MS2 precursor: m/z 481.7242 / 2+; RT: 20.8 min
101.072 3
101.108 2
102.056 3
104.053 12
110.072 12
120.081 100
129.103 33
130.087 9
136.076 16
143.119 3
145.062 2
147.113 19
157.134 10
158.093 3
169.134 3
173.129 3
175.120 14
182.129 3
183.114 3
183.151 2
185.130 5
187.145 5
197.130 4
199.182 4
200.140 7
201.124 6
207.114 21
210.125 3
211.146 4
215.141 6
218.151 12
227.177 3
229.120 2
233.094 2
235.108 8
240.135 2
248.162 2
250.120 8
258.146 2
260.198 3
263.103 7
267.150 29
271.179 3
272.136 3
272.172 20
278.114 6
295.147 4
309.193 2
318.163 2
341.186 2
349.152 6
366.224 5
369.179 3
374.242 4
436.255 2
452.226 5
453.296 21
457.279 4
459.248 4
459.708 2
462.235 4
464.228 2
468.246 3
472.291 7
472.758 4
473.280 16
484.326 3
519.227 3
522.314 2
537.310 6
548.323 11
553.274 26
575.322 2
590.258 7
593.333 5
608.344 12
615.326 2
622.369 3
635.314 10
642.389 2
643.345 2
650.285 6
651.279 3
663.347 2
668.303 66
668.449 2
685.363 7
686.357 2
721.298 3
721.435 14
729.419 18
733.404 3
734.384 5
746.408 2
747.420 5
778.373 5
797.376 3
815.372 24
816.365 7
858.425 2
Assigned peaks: y1+ +R = 175.120; y3+ +YN = 452.226; y4+ +T = 553.274; y5+ +D = 668.303; y6+ +F = 815.372; b2+ +FF = 295.147; y1-NH3+ = 158.093; y2-NH3+ = 272.136; y5-H2O+ = 650.285; y5-NH3+ = 651.279; a2+ = 267.150; imm. F = 120.081; imm. Y = 136.076
Candidate peptides:
- FFDTYNR, probability 0.99
Modified residues: none
Elemental formula: C45H59N11O13
Monoisotopic mass: 961.4294 Da
Error: +4.6 ppm
Intensity explained: 37%
Bonds covered: 5 of 6
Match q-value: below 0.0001

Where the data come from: Species in the dataset: Nitratidesulfovibrio vulgaris str. Hildenborough and Methanococcus maripaludis S2. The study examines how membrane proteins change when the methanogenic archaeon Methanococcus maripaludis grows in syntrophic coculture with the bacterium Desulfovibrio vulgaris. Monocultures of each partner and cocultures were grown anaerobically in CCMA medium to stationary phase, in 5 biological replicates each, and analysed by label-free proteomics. The sample: material: whole cells; medium: CCMA medium, anaerobic, 37 °C; time: stationary phase. Proteins were proteolysed with trypsin. Fragmentation: HCD; instrument: Orbitrap Exploris 480.